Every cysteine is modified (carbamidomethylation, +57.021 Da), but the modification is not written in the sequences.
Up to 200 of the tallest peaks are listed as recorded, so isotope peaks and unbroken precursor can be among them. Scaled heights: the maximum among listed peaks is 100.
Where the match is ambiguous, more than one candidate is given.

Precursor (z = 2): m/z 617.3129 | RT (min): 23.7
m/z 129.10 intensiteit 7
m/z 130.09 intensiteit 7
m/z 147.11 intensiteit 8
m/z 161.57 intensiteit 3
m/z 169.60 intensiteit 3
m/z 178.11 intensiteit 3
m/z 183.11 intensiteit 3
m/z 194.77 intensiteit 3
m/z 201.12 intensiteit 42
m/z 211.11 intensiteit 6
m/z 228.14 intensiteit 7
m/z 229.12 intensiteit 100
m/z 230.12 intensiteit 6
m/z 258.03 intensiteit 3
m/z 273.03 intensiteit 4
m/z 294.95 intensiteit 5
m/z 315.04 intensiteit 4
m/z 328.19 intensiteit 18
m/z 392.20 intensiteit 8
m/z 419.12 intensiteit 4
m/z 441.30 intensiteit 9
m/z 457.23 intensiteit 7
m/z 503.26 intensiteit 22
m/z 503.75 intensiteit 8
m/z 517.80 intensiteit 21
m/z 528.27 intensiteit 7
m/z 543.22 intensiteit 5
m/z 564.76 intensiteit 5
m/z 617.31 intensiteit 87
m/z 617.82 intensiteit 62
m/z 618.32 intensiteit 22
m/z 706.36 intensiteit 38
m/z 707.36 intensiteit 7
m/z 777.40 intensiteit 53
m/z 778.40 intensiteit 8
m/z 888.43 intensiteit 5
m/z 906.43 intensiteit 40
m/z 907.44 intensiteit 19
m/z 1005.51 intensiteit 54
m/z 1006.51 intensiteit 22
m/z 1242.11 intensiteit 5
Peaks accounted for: y1 +K 147.11 | y3 +NM 392.20 | y6 +GKE 706.36 | y7 +A 777.40 | y8 +E 906.43 | y9 +V 1005.51 | y9^2+ 503.26 | b2 +VE 229.12 | b3 +V 328.19 | b4 +E 457.23 | b5 +A 528.27 | y1-18 129.10 | y1-17 130.09 | y8-18 888.43 | b2-18 211.11 | a2 201.12 | parent^2+ 617.31 | b2 13C 230.12 | y9^2+ 13C 503.75 | parent^2+ 13C 617.82 | parent^2+ 13C2 618.32 | y6 13C 707.36 | y7 13C 778.40 | y8 13C 907.44 | y9 13C 1006.51
Possible peptides:
#1 VEVEAGKENMK | very high, 99%
Mods: none; Theoretical neutral mass: 1232.6071 Da; Intensity explained: 88%; Bond coverage: 6 of 10; Organism: Homo sapiens; Precursor neutral mass: 1232.611 Da

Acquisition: Origin (species): Homo sapiens. The peptides come from proteins digested with trypsin. Which fragmentation method? HCD.